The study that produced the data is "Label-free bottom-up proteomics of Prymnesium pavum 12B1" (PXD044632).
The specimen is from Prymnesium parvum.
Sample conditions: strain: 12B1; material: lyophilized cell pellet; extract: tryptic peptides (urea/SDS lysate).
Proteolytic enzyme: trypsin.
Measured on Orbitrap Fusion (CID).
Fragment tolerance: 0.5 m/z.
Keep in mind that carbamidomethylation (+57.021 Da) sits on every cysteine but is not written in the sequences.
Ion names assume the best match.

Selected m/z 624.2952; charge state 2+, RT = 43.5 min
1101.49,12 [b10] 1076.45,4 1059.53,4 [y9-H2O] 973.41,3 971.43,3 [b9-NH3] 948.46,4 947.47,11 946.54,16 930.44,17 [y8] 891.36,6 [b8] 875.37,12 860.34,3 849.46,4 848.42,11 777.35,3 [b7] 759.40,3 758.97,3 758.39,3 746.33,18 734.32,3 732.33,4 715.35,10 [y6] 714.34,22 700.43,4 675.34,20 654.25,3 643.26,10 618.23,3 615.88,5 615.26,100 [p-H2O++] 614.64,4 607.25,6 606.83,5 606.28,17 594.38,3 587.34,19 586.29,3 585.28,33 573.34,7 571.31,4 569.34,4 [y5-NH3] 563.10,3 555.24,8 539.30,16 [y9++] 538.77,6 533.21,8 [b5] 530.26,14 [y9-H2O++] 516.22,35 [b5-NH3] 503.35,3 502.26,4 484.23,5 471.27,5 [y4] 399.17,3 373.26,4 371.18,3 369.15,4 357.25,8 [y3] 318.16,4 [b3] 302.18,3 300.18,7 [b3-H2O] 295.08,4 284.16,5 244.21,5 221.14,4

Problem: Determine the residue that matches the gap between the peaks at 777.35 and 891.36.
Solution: That is a gap of 114.01, so it matches asparagine (N) (residue mass 114.04).

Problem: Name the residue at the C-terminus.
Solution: Residue: lysine (K).

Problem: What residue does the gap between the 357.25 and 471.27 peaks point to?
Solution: Taking the difference yields 114.02, in agreement with asparagine (N), residue mass 114.04.

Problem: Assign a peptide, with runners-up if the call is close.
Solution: GLM(+15.99)SQEDNPLK
ID confidence: confident
Lower-ranked matches: none found

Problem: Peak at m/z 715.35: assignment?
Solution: Ion: y6. m/z: 715.35. Corresponds to the last 6 residues (EDNPLK), charge 1+.

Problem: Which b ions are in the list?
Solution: b3, b5, b7, b8 and b10.